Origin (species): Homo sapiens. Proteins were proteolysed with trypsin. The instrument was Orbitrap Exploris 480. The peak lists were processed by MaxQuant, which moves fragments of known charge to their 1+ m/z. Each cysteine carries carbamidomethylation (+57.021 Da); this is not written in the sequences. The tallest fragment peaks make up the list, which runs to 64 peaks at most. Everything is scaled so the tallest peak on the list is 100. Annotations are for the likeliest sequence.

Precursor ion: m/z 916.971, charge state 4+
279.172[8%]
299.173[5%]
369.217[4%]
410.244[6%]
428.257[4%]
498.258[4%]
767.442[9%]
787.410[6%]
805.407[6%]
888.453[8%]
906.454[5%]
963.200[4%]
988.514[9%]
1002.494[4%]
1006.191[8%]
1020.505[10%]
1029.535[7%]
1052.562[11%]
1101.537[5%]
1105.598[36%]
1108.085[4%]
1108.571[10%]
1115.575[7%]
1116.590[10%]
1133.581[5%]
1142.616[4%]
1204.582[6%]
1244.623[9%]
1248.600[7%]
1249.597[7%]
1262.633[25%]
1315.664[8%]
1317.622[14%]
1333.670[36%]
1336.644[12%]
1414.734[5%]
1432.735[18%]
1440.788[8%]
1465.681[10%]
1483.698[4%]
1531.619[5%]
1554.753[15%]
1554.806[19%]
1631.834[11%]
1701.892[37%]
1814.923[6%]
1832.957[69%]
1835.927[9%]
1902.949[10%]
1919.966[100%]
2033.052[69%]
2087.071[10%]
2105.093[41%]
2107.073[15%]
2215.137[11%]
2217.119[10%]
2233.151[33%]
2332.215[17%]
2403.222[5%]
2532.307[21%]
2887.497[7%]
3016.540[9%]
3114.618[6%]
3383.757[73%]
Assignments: y6 = 767.442; y8 = 1029.535; y9 = 1142.616; y12 = 1440.788; y13 = 1554.806; y14 = 1701.892; y15 = 1832.957; y16 = 1919.966; y17 = 2033.052; y18++ = 1052.562; y19++ = 1116.590; b5 = 428.257; b8 = 805.407; b10 = 1020.505; b11 = 1133.581; b12 = 1262.633; b13 = 1333.670; b14 = 1432.735; b16 = 1631.834; y16-NH3 = 1902.949; y18-NH3 = 2087.071; y19-NH3 = 2215.137; b5-H2O = 410.244; b8-H2O = 787.410; b10-H2O = 1002.494; b11-H2O = 1115.575; b12-H2O = 1244.623; b13-H2O = 1315.664; b14-H2O = 1414.734; b18-NH3 = 1814.923; a11 = 1105.598; internal-AVQ = 299.173
Match: GIGTVTFEQSIEAVQAISMFNGQLLFDRPMHVK picked at isotope +1
Match confidence: fairly high
PTMs: none
Monoisotopic mass: 3662.8589 Da
Intensity explained: 59%
Backbone bonds with an ion: 17 of 32
Source protein: Heterogeneous nuclear ribonucleoprotein M (HNRNPM, P52272)
Position in protein: 245-277
Species: Homo sapiens